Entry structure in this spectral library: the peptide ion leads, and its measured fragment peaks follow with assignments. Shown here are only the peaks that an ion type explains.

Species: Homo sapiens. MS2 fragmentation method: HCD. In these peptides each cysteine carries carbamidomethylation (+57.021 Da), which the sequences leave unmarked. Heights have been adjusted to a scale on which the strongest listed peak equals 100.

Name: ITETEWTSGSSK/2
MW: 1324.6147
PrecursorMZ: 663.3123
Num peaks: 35
102.055 15 imm(E)
129.102 4 y1-H2O
130.086 4 y1-NH3
147.113 9 y1
159.092 24 imm(W)
187.144 80 a2
197.129 70 b2-H2O
203.103 29 internal TE-CO
213.088 27 internal TE-H2O
215.139 47 b2
231.098 33 internal TE
234.146 13 y2
314.135 12 internal TET-H2O
321.177 13 y3
326.171 21 b3-H2O
332.145 12 internal TET
342.129 9 internal ETE-H2O
344.182 4 b3
360.141 4 internal ETE
378.198 26 y4
427.217 8 b4-H2O
461.188 7 internal TETE
465.231 56 y5
548.266 9 y6-H2O
566.278 83 y6
597.767 13 y11-H2O++
734.347 10 y7-H2O
752.357 100 y7
863.391 14 y8-H2O
881.402 49 y8
964.443 8 y9-H2O
982.448 87 y9
1093.480 22 y10-H2O
1111.490 93 y10
1212.536 59 y11
Estimated confidence: almost certain, 99%

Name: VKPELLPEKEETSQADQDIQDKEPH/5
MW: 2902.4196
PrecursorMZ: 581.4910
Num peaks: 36
110.071 19 imm(H)
156.077 50 y1
199.107 25 internal PE-CO
227.102 54 internal PE
228.170 22 b2
235.118 46 y2-H2O
244.092 16 internal DQ
253.129 100 y2
340.186 66 internal PEL
355.197 14 internal KPE
359.119 16 internal DQD
364.163 13 y3-H2O
430.157 13 internal ADQD
433.722 19 y7++
453.270 29 internal PELL
468.283 16 internal KPEL
491.236 19 y8++
510.267 24 y4
546.259 11 y9-H2O++
546.752 32 y9-NH3++
550.322 24 b5-NH3
555.264 25 y9++
567.349 60 b5
612.777 53 y10++
625.292 23 y5
648.295 91 y11++
680.433 31 b6
703.318 10 y12-H2O++
703.809 24 y12-NH3++
712.326 13 y12++
714.328 17 internal PEKEET
736.328 42 y6-NH3
742.005 59 y19+++
753.351 31 y6
866.435 14 y7
981.471 13 y8
Estimated confidence: almost certain, 99%